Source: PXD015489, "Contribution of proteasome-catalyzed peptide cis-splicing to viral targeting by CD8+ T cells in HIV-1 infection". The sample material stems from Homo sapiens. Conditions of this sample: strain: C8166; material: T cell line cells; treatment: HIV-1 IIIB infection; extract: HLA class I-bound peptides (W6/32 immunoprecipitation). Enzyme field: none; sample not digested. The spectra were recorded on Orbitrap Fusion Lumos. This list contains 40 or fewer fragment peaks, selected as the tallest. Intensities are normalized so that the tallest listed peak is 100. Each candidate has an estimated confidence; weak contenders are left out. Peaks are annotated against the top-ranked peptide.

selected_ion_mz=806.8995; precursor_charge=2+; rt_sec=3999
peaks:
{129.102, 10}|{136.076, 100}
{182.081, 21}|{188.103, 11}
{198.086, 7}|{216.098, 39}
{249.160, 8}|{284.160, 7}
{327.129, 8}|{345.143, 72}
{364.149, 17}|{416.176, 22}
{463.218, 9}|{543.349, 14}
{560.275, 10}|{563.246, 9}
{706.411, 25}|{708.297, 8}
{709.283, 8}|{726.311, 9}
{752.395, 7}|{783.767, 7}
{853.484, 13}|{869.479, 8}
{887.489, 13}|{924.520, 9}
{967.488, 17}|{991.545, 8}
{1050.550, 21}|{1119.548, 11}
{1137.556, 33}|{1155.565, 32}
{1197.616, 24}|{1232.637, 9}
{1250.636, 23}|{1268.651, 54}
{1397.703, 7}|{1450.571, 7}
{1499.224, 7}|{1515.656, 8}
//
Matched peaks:
182.081,y1 +Y
887.489,y7
1050.550,y8 +Y
1197.616,y9 +F
1397.703,y11 +EA
216.098,b2 +NT
345.143,b3 +E
416.176,b4 +A
563.246,b5 +F
726.311,b6 +Y
967.488,b8 +KI
1155.565,b10 +ST
1268.651,b11 +L
869.479,y7-H2O
198.086,b2-H2O
327.129,b3-H2O
708.297,b6-H2O
709.283,b6-NH3
1137.556,b10-H2O
1250.636,b11-H2O
188.103,a2
136.076,imm. Y
Best match: NTEAFYKISTLYY
Probability: 0.99
Modified residues: none; Calculated monoisotopic mass: 1611.7821 Da; Precursor mass error: +1.5 ppm; Intensity explained: 75%; Cleavages seen: 9 of 12; Protein match: DnaJ homolog subfamily C member 3 (DNAJC3, Q13217); Position in protein: 221-233; Precursor neutral mass: 1611.784 Da